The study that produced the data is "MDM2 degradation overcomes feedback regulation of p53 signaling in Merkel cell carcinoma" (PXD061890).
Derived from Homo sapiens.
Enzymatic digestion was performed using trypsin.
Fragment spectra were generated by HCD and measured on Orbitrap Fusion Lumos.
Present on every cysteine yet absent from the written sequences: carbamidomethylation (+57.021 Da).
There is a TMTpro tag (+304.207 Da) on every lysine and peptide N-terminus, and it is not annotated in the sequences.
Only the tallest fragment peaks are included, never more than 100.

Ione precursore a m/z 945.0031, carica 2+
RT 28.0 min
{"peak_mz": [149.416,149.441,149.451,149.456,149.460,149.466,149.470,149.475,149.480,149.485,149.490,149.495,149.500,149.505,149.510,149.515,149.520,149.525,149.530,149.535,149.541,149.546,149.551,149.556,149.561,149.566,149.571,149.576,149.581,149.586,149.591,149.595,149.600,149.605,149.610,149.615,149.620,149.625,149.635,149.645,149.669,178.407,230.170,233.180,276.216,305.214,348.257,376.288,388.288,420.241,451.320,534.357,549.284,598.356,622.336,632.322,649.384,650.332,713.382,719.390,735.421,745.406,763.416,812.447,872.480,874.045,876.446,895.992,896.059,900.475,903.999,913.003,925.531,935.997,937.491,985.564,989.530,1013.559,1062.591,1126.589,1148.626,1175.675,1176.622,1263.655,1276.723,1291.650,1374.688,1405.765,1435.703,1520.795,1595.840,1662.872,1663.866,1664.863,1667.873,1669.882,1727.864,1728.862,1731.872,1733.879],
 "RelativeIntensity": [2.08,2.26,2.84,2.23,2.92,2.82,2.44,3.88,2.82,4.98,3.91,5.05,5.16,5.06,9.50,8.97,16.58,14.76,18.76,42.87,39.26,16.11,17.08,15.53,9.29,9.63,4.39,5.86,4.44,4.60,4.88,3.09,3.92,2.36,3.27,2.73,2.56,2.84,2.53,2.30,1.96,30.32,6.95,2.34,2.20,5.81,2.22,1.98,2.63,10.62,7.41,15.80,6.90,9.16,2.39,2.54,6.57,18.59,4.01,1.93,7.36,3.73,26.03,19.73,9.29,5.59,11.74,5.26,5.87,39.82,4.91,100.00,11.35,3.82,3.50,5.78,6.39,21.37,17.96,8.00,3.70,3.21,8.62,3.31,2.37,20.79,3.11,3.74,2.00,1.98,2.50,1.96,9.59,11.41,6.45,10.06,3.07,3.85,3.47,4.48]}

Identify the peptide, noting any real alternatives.
DETIHIYDM[Oxidation]K (confident)

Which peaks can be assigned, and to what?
{"y1": 451.32, "y2": 598.36, "y3": 713.38, "y4": 876.45, "y5": 989.53, "y6": 1126.59, "b1": 420.24, "b2": 549.28, "b3": 650.33, "b4": 763.42, "b5": 900.48, "b6": 1013.56, "b7": 1176.62, "b8": 1291.65, "y2-CH4SO": 534.36, "y3-CH4SO": 649.38, "y4-CH4SO": 812.45, "y5-CH4SO": 925.53, "y6-CH4SO": 1062.59, "y7-CH4SO": 1175.68, "y8-CH4SO": 1276.72, "y9-CH4SO": 1405.77, "b3-H2O": 632.32, "b4-H2O": 745.41, "b9-CH4SO": 1374.69, "a3": 622.34, "a4": 735.42, "a5": 872.48, "a6": 985.56, "a7": 1148.63, "a8": 1263.66, "precursor-CH4SO++": 913.00, "precursor-H2O++": 936.00, "whole tag": 305.21}